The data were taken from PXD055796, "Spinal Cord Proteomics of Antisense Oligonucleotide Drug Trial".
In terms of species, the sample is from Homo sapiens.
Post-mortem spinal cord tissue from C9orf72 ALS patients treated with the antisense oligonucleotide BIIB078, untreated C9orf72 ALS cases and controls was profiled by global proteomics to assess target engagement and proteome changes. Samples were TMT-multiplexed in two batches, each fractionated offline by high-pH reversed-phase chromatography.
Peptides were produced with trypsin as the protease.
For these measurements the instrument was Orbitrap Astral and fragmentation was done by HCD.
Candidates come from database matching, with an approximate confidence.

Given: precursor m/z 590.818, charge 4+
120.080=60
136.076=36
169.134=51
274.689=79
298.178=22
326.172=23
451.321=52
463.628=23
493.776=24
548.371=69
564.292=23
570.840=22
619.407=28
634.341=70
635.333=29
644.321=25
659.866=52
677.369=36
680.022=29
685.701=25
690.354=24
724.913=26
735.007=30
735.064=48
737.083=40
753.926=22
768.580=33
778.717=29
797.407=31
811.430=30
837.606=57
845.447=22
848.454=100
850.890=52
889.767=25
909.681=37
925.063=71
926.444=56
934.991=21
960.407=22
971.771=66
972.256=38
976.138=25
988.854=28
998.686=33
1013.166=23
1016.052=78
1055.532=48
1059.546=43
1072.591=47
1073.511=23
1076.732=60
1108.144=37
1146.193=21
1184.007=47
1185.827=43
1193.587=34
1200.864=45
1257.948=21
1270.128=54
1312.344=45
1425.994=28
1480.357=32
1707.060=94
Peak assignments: imm F = 120.080, imm Y = 136.076, y2++ = 274.689, y1+ = 451.321, y2+ = 548.371, y3+ = 619.407, b3+ = 634.341, b4+ = 797.407, b5+ = 926.444, b6+ = 1073.511
Best hit: (+304.21)-AEEYEFLTPVEEAPK(+304.21) (confident, 99%)
PTMs: a TMTpro tag on the N-terminus and a TMTpro tag on K15; Matched intensity: 20%; Bond coverage: 7 of 14; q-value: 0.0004; Protein match: Rho GDP-dissociation inhibitor 1 (ARHGDIA, P52565); Measured neutral mass: 2359.243 Da; Residues the ladder does not order: A1-E3, L7-E12